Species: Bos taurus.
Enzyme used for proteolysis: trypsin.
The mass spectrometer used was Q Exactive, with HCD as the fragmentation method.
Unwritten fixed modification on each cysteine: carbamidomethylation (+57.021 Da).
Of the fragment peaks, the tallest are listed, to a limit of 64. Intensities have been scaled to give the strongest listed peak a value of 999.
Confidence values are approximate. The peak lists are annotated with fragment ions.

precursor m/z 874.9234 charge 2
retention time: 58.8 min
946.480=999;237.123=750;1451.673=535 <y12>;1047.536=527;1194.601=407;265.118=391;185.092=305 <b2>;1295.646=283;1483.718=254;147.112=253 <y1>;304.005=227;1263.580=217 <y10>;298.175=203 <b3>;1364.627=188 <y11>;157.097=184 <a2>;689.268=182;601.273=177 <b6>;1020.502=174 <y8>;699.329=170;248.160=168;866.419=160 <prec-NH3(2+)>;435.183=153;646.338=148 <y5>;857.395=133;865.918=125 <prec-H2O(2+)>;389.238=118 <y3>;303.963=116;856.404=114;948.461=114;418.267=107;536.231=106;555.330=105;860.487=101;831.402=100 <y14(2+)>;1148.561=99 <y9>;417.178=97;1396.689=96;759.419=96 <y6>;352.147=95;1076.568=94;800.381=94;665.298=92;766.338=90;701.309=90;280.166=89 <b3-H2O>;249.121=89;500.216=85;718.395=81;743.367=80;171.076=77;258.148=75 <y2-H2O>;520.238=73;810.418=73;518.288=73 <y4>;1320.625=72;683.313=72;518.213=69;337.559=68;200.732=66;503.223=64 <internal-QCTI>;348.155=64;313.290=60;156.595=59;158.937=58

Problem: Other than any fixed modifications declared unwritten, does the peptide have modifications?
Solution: None to report.

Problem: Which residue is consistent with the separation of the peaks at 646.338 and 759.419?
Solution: Gap: 113.081 | Match: leucine or isoleucine (L/I) | Residue mass: 113.084

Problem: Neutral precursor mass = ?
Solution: The value is 1747.832 Da, the product of (m/z − 1.00728) and 2.

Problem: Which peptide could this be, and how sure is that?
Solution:
1. SPISTDQCTIQELEK - 0.99

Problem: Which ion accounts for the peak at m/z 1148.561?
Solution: The signal at m/z 1148.561 corresponds to y9, namely the last 9 residues (QCTIQELEK), charge 1+.

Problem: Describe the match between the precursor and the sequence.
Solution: With a calculated m/z of 874.9222, the error comes to +1.4 ppm.

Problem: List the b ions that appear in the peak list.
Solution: b2, b3 and b6.

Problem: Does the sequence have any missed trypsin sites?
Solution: Zero missed sites.